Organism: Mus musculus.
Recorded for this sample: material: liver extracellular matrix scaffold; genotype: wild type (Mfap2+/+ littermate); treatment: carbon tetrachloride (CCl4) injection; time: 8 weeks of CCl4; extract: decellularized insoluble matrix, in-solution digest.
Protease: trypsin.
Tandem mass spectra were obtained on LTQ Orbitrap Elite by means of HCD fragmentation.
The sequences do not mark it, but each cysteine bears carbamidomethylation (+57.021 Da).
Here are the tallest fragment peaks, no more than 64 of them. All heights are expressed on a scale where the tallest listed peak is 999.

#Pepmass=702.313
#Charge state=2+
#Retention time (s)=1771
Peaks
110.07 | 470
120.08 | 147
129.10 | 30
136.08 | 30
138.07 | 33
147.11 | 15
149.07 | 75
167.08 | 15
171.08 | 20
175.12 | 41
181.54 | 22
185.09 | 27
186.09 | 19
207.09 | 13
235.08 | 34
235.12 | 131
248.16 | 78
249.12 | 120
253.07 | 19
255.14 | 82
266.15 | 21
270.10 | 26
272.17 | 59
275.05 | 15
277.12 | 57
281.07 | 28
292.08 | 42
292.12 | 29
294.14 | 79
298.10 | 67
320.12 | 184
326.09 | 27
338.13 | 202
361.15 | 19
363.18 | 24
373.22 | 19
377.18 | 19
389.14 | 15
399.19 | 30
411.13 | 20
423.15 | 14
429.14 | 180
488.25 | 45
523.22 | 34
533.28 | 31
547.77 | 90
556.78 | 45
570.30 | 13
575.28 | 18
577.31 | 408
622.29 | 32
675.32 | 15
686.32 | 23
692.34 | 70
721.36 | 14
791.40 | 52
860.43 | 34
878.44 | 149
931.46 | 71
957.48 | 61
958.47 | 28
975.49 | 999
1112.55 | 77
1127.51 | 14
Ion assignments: y1 +R = 175.12, y2 +P = 272.17, y3 +T = 373.22, y5 +GF = 577.31, y6 +D = 692.34, y7 +V = 791.40, y8 +S = 878.44, y9 +P = 975.49, y9++ = 488.25, y10 +H = 1112.55, y10++ = 556.78, b2 +MC = 292.08, b3 +H = 429.14, y2-NH3 = 255.14, y8-H2O = 860.43, y9-H2O = 957.48, y9-NH3 = 958.47, y10-H2O++ = 547.77, b3-H2O = 411.13, internal-PS-H2O = 167.08, internal-PS = 185.09, internal-HP = 235.12, internal-FT = 249.12, internal-CH-CO = 270.10, internal-CH = 298.10, internal-PSVD = 399.19, immonium H = 110.07, immonium F = 120.08
Leading candidate: MCHPSVDGFTPR - almost certain, 99%
PTMs: only the fixed ones | Calculated monoisotopic mass: 1402.6122 Da | Matched intensity: 72% | Bond coverage: 9 of 11 | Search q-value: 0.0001 | From protein: Carbamoyl-phosphate synthase [ammonia], mitochondrial (Cps1, Q8C196) | Species: Mus musculus | Measured neutral mass: 1402.611 Da | Order not fixed by the main ion series: M1-C2, G8-F9